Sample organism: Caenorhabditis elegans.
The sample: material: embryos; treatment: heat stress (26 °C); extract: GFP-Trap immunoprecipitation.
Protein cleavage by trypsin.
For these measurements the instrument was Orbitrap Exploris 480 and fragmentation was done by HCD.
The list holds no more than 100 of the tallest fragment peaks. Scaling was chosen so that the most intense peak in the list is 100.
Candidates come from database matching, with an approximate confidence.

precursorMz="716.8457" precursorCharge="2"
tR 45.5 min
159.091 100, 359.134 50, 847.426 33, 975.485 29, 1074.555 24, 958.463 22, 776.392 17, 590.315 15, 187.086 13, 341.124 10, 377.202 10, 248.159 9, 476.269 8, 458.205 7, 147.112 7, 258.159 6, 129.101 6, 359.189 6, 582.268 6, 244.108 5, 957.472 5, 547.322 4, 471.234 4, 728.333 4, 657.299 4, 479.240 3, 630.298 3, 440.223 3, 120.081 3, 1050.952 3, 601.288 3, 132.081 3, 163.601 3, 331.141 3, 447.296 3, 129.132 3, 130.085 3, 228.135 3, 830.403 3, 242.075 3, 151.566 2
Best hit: DGWVQAWNVETK, probability 99%
PTMs: none | Monoisotopic mass: 1431.6783 Da | Precursor mass error: -1.0 ppm | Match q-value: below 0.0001 | Organism: Caenorhabditis elegans
Fragment matches: y1-H2O = 129.101, y1-NH3 = 130.085, y1 = 147.112, W immonium = 159.091, int VQ = 228.135, int GW = 244.108, y2 = 248.159, a3 = 331.141, b3-H2O = 341.124, b3 = 359.134, y3-H2O = 359.189, y3 = 377.202, b4 = 458.205, int GWVQ = 471.234, y4 = 476.269, y8-H2O^2+ = 479.240, y5 = 590.315, b6 = 657.299, y6 = 776.392, y7-NH3 = 830.403, y7 = 847.426, y8-H2O = 957.472, y8-NH3 = 958.463, y8 = 975.485, y9 = 1074.555